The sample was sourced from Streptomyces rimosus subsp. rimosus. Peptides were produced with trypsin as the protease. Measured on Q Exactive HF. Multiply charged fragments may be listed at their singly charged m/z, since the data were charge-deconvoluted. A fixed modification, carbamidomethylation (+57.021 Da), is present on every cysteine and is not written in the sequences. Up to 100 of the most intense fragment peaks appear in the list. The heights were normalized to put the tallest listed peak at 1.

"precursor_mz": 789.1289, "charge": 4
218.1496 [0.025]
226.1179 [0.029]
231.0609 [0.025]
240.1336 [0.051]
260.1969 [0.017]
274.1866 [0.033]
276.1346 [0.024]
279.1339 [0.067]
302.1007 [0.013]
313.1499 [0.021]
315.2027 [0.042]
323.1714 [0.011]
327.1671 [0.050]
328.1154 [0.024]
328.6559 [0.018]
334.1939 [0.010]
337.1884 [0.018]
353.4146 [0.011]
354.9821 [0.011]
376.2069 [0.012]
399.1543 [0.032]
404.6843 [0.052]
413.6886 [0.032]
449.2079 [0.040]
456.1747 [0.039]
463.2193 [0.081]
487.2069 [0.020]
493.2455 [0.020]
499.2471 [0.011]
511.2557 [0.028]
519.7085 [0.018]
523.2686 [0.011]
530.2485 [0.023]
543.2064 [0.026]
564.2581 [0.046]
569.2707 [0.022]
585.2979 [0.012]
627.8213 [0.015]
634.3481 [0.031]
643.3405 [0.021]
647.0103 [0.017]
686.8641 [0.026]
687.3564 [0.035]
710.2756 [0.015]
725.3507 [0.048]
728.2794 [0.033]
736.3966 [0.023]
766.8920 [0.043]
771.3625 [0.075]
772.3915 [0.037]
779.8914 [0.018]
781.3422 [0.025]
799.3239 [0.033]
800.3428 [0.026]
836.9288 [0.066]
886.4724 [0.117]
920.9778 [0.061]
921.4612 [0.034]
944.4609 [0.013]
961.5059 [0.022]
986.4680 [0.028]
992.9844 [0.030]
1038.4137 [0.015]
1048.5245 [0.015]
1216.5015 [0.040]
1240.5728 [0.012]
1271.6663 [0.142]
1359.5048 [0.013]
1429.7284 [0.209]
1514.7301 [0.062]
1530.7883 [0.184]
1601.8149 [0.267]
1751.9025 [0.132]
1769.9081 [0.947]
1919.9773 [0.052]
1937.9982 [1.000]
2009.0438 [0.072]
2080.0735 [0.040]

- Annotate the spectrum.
  634.35 → y_5
1271.67 → y_11
686.86 → y_12²⁺
1429.73 → y_13
1530.79 → y_14
1601.81 → y_15
836.93 → y_16²⁺
1769.91 → y_17
920.98 → y_18²⁺
1938.00 → y_19
2009.04 → y_20
2080.07 → y_21
231.06 → b_2
328.12 → b_3
399.15 → b_4
456.17 → b_5
543.21 → b_6
728.28 → b_9
799.32 → b_10
1216.50 → b_15
627.82 → y_11-NH3²⁺
1751.90 → y_17-H2O
1919.98 → y_19-H2O
710.28 → b_9-H2O
226.12 → internal PAG
240.13 → internal AAP
313.15 → internal PAGS
337.19 → internal APAP

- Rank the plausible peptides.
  {"DDPAGSGGAASSTAAPAPAATGTPPSAERPPHQR": "99%"}